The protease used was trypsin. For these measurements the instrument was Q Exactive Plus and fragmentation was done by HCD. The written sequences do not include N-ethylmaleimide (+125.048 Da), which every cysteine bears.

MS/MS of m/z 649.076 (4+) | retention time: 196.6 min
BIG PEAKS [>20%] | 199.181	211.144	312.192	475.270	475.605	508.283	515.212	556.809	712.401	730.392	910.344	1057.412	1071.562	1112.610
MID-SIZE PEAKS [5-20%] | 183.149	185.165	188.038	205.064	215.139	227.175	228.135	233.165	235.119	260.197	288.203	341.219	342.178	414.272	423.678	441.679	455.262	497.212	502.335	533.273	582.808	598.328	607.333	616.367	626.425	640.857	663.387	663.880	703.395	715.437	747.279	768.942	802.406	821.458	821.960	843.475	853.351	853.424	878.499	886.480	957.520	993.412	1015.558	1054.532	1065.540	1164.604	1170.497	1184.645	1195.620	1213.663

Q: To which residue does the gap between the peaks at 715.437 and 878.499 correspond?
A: Observed 163.062, residue mass 163.063, matched to tyrosine (Y).

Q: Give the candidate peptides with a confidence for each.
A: {"GM[Oxidation]ADKCYFLPLTPHYVEQVIK": "very high, 99%"}

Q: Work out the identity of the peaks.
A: LP-CO internal (183.149), b2 (205.064), LP internal (211.144), LT internal (215.139), QV internal (228.135), PH internal (235.119), y2 (260.197), PLT internal (312.192), y12+++ (475.270), y12+++ isotope (475.605), y8++ (508.283), y9++ (556.809), y10-H2O++ (598.328), y10++ (607.333), y5 (616.367), y11++ (663.880), y12-H2O++ (703.395), y12++ (712.401), y6 (715.437), b6 (747.279), y13++ (768.942), y7 (878.499), b7 (910.344), b8-CH4SO (993.412), y8 (1015.558), b8 (1057.412), y9 (1112.610), b9 (1170.497), y10 (1213.663)
Probable second peptide in the scan: ILNNLCTLLR, 2+, precursor 649.37. Ions: b2 (227.175), y2 (288.203), b3 (341.219), b4 (455.262), y4 (502.335), y5 (730.392), y6 (843.475), y7 (957.520), y8 (1071.562), y9 (1184.645)